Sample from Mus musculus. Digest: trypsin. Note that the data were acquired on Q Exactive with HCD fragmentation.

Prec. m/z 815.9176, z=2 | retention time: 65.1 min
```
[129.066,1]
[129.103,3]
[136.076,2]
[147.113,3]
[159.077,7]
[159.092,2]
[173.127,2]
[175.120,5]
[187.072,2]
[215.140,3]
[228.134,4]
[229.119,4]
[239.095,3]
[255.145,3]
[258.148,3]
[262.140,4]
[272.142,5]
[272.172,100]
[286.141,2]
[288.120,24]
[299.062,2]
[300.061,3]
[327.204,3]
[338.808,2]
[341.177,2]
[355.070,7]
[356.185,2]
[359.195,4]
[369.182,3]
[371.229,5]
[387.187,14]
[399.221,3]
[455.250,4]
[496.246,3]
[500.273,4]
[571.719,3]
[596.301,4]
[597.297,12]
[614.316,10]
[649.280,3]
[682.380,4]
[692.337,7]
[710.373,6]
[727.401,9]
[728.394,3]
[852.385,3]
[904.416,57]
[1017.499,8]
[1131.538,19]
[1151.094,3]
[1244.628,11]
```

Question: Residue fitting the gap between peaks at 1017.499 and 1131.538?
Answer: Measured gap 114.039 versus residue mass 114.043: a match to asparagine (N).

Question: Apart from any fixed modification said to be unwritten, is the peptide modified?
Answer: No, none to report.

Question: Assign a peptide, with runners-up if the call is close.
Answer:
  TGEVLNIPDAYADPR | confident, 99%

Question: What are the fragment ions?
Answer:
136.076: Imm-Y
159.077: b2
175.120: y1
187.072: GE internal
228.134: LN internal
229.119: EV internal
255.145: y2-NH3
272.172: y2
286.141: GEV internal
288.120: b3
327.204: VLN internal
359.195: a4
369.182: b4-H2O
387.187: b4
399.221: GEVL internal
500.273: b5
596.301: b6-H2O
614.316: b6
692.337: y6
710.373: b7-NH3
727.401: b7
904.416: y8
1017.499: y9
1131.538: y10
1244.628: b12

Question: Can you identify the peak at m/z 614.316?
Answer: m/z 614.316 is assigned as b6, that is, the first 6 residues (TGEVLN), charge 1+.

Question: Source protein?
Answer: cAMP and cAMP-inhibited cGMP 3',5'-cyclic phosphodiesterase 10A (Pde10a, Q8CA95), residues 341 to 355; number of other genes with the same peptide: 1.

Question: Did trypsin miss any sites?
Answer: None were missed.